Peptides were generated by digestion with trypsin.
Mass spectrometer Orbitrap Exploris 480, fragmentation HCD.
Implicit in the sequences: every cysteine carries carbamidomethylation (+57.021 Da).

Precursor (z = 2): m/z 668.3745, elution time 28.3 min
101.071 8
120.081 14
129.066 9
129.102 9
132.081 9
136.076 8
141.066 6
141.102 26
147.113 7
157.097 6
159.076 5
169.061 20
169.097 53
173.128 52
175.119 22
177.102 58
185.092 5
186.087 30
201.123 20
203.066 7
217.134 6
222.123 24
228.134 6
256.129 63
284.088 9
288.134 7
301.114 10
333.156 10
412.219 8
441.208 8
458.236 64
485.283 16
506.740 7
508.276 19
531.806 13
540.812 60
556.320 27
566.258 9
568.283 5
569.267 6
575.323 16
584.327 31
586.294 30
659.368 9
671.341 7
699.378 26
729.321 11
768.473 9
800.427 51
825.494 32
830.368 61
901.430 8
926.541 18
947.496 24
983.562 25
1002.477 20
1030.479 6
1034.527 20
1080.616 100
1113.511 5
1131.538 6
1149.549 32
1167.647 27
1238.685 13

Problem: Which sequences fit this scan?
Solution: PASPGTGVIAGGPVR
Estimated probability: 99%

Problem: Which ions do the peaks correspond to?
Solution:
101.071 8 internal-AG-CO
120.081 14 ?
129.066 9 internal-AG
129.102 9 internal-GV-CO
132.081 9 ?
136.076 8 ?
141.066 6 internal-AS-H2O
141.102 26 a_2
147.113 7 ?
157.097 6 internal-GV
159.076 5 internal-AS
169.061 20 ?
169.097 53 b_2
173.128 52 ?
175.119 22 y_1
177.102 58 ?
185.092 5 internal-SP
186.087 30 internal-AGG
201.123 20 ?
203.066 7 ?
217.134 6 ?
222.123 24 ?
228.134 6 a_3
256.129 63 b_3
284.088 9 ?
288.134 7 ?
301.114 10 ?
333.156 10 ?
412.219 8 internal-PGTGV
441.208 8 ?
458.236 64 ?
485.283 16 y_5
506.740 7 ?
508.276 19 ?
531.806 13 y_12-H2O++
540.812 60 y_12++
556.320 27 y_6
566.258 9 ?
568.283 5 ?
569.267 6 ?
575.323 16 y_13-H2O++
584.327 31 y_13++
586.294 30 ?
659.368 9 parent-H2O++
671.341 7 ?
699.378 26 ?
729.321 11 ?
768.473 9 y_8
800.427 51 ?
825.494 32 y_9
830.368 61 ?
901.430 8 ?
926.541 18 y_10
947.496 24 b_12-H2O
983.562 25 y_11
1002.477 20 ?
1030.479 6 ?
1034.527 20 ?
1080.616 100 y_12
1113.511 5 ?
1131.538 6 ?
1149.549 32 ?
1167.647 27 y_13
1238.685 13 y_14

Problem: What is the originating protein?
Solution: Small ribosomal subunit protein uS5 (rpsE, A0A2A2UIP2, Streptomyces albidoflavus), residues 120 to 134.